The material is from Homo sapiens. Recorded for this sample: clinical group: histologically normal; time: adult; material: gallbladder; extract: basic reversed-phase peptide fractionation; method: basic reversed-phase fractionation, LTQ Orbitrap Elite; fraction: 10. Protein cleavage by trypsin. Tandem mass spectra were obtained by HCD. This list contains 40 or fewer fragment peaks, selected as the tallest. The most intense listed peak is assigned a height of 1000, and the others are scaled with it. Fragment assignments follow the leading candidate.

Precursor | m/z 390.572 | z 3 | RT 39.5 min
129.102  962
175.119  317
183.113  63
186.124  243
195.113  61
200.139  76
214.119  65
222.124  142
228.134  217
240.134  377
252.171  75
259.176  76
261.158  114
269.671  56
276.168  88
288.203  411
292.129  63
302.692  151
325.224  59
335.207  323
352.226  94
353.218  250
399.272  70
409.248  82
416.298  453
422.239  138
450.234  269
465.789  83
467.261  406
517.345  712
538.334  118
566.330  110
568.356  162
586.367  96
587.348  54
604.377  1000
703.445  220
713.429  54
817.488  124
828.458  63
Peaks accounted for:
y1 +R 175.119
y2 +L 288.203
y3 +K 416.298
y4 +T 517.345
y4^2+ 259.176
y5 +S 604.377
y5^2+ 302.692
y6 +V 703.445
y6^2+ 352.226
y7 +N 817.488
y7^2+ 409.248
y8^2+ +L 465.789
b2 +(pyro)-QK 240.134
b3 +L 353.218
b4 +N 467.261
b5 +V 566.330
y3-NH3 399.272
y3-NH3^2+ 200.139
y5-H2O 586.367
y5-NH3 587.348
b2-H2O 222.124
b3-H2O 335.207
b4-NH3 450.234
a3 325.224
a5 538.334
internal NV-CO 186.124
internal NV 214.119
internal LN 228.134
Proposed peptide: (pyro)-QKLNVSTKLR
Conf.: confident
Not ruled out: n/a
PTMs: cyclisation to pyroglutamate on the N-terminus
Calculated mass: 1168.6928 Da
Taxon: Homo sapiens
Precursor neutral mass: 1168.694 Da
Order not shown by the fragments: Q1-K2